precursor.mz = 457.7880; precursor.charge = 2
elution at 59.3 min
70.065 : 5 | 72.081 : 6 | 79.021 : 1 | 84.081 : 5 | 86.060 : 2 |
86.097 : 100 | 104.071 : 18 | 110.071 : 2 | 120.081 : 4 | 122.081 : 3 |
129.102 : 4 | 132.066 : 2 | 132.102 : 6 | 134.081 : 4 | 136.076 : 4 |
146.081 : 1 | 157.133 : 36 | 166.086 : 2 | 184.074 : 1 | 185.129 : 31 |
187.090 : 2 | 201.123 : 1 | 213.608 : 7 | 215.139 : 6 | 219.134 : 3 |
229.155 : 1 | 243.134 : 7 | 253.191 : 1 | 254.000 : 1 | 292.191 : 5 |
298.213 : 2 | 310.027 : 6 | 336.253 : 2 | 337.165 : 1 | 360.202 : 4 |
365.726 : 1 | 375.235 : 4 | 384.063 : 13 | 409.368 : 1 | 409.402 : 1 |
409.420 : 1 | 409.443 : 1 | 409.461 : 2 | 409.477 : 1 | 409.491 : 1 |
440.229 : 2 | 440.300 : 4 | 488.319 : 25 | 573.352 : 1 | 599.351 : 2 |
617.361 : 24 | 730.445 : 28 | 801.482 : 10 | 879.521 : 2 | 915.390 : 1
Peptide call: LALEIRSL 99%
Chemical formula: C41H75N11O12
Theoretical neutral mass: 913.5597 Da
Mass error: +1.9 ppm
Backbone bonds with an ion: 7 of 7
Taxon: Homo sapiens
Marked peaks: 86.097 L/I immonium, 132.102 y1, 157.133 a2, 185.129 b2, 201.123 y2-H2O, 215.139 LE-CO internal, 219.134 y2, 243.134 LE internal, 298.213 b3, 365.726 y6^2+, 375.235 y3, 488.319 y4, 599.351 y5-H2O, 617.361 y5, 730.445 y6, 801.482 y7

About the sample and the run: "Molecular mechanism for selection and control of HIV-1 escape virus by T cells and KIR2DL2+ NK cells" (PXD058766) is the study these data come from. The study covers Homo sapiens and Human immunodeficiency virus 1. Experimental condition: strain: CD4.221-C*12:02; material: B lymphoblastoid cells; treatment: HIV-1 NL4-3 PolV472A infection; genotype: virus Pol V472A mutant; time: 3 days post infection; extract: HLA class I peptides (W6/32 immunoprecipitation); fraction: odd fraction pool. No protease was used to prepare these peptides. The mass spectrometer used for acquisition was Q Exactive HF.